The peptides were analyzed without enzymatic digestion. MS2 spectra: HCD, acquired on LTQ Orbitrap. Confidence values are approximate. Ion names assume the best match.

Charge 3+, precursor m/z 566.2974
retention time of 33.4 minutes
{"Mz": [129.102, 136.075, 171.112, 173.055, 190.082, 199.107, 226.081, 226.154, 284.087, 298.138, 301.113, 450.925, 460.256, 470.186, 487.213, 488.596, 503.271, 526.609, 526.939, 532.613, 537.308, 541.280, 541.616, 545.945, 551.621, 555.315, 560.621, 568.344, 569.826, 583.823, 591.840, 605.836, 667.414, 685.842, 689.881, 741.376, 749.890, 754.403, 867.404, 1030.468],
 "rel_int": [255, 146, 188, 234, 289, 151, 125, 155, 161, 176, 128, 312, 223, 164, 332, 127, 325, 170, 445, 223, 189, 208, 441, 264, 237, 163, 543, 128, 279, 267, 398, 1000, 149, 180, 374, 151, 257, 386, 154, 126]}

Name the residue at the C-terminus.
That is glycine (G).

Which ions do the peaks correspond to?
190.082 → y2 +NG
487.213 → y5 +PAE
867.404 → y8 +SRH
1030.468 → y9 +Y
685.842 → y12++ +IQV
749.890 → y13++ +K
532.613 → y14+++ +P
199.107 → b2 +TP
568.344 → b5 +KIQ
667.414 → b6 +V
537.308 → b9++ +YSR
605.836 → b10++ +H
689.881 → b12++ +PA
754.403 → b13++ +E
173.055 → y2-NH3
301.113 → y3-H2O
470.186 → y5-NH3
741.376 → y13-NH3++
171.112 → a2
560.621 → prec-NH3+++
226.154 → PK internal
298.138 → PAE internal
136.075 → Y immonium

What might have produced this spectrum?
- TPKIQVYSRHPAENG - 99%